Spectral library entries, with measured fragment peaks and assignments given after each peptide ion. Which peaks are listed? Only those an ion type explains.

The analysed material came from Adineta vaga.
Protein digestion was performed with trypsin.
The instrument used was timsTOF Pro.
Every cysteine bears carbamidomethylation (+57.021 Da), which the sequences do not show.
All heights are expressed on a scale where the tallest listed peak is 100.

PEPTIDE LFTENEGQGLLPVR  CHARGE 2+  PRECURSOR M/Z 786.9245
261.160 14 b(2)
344.195 14 b(3)-H2O
362.208 15 b(3)
371.241 100 y(3)
430.156 5 ENEG internal
473.240 9 b(4)-H2O
484.325 50 y(4)
491.248 5 b(4)
597.409 17 y(5)
605.294 12 b(5)
654.431 69 y(6)
716.331 10 b(6)-H2O
717.308 19 b(6)-NH3
734.339 14 b(6)
773.345 5 b(7)-H2O
782.494 23 y(7)
791.358 7 b(7)
822.487 7 y(8)-NH3
839.511 78 y(8)
919.420 8 b(8)
968.557 32 y(9)
976.439 8 b(9)
1071.514 4 b(10)-H2O
1082.596 48 y(10)
1184.591 12 b(11)-H2O
1202.604 10 b(11)
1211.636 25 y(11)
1294.666 24 y(12)-H2O
1299.662 4 b(12)
1312.688 61 y(12)
1459.763 10 y(13)
1572.841 82 prec
P(correct): 0.99